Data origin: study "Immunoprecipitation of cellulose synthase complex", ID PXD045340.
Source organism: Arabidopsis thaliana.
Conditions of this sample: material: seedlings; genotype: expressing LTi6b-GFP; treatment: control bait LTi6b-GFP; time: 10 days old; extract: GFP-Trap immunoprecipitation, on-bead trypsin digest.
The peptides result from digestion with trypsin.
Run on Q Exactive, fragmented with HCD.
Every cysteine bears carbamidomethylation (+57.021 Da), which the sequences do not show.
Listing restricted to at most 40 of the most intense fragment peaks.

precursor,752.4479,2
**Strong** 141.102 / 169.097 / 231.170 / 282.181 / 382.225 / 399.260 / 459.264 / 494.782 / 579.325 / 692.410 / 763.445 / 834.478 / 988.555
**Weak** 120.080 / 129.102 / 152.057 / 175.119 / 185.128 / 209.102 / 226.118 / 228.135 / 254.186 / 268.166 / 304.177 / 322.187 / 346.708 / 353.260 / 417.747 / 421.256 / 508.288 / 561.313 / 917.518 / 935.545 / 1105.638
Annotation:
| m/z | ion |
|---|---|
| 231.17 | y2 |
| 399.26 | y4 |
| 209.10 | b2 |
| 322.19 | b3 |
| 421.26 | b4 |
| 508.29 | b5 |
| 579.33 | b6 |
| 692.41 | b7 |
| 763.45 | b8 |
| 382.23 | b8²⁺ |
| 834.48 | b9 |
| 417.75 | b9²⁺ |
| 1105.64 | b12 |
| 304.18 | b3-H2O |
| 561.31 | b6-H2O |
| 917.52 | b10-H2O |
| 459.26 | b10-H2O²⁺ |
| 988.56 | b11-H2O |
| 494.78 | b11-H2O²⁺ |
| 141.10 | int. PA-CO |
| 169.10 | int. PA |
| 185.13 | int. AI |
| 268.17 | int. AVP |
| 282.18 | int. PAL |
Rank 1: HAIVSAIAATAVPALV - very strong
Chemical formula: C69H118N18O19
Theoretical neutral mass: 1502.8821 Da
Error: -0.5 ppm
Matched intensity: 90%
Bond coverage: 10 of 15
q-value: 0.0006
Precursor neutral mass: 1502.881 Da
Order not fixed by the main ion series: H1-A2, T10-V12, P13-A14, L15-V16